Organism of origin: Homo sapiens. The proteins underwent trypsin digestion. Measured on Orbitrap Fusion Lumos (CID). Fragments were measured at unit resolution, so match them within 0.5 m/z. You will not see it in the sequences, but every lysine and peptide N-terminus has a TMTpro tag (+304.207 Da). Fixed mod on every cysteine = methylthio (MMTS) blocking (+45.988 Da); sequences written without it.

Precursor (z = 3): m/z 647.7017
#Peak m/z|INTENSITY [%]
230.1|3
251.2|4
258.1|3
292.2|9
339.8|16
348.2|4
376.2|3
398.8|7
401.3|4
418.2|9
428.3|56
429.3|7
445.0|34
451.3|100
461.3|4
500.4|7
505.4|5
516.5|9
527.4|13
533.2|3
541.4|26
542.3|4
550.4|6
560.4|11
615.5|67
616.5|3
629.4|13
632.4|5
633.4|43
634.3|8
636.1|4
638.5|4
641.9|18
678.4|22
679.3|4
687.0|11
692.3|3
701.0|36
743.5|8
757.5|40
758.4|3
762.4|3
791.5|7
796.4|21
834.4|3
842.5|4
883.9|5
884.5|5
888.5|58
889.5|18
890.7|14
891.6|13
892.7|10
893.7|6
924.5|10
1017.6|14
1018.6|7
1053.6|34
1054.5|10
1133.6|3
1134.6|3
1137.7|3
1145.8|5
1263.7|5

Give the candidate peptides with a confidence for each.
LSQYQEPLHLPGVR
Posterior probability: 99%
Other possibilities: nothing close

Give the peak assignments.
{"y4": 428.3, "y5": 541.4, "y6": 678.4, "y7": 791.5, "y8": 888.5, "y8++": 445.0, "y9": 1017.6, "y10": 1145.8, "y13++": 762.4, "b1": 418.2, "b2": 505.4, "b3": 633.4, "b4": 796.4, "b5": 924.5, "b6": 1053.6, "b6++": 527.4, "b8": 1263.7, "b8++": 632.4, "b9++": 701.0, "b10++": 757.5, "b12++": 834.4, "b13++": 883.9, "y9-H2O++": 500.4, "b7-NH3": 1133.6, "y6++ or y9+++": 339.8, "p-H2O+++": 641.9, "y4 iso1": 429.3, "y5 iso1": 542.3, "b3 iso1": 634.3, "y6 iso1": 679.3, "y8 iso1": 889.5, "y9 iso1": 1018.6, "b6 iso1": 1054.5, "b7-NH3 iso1": 1134.6}

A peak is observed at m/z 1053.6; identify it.
The ion at m/z 1053.6 is b6, corresponding to the first 6 residues (LSQYQE), charge 1+.

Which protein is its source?
Propionyl-CoA carboxylase alpha chain, mitochondrial (PCCA, P05165), residues 417 to 430.

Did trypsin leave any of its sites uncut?
None were missed.

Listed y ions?
y4, y5, y6, y7, y8, y9, y10 and y13.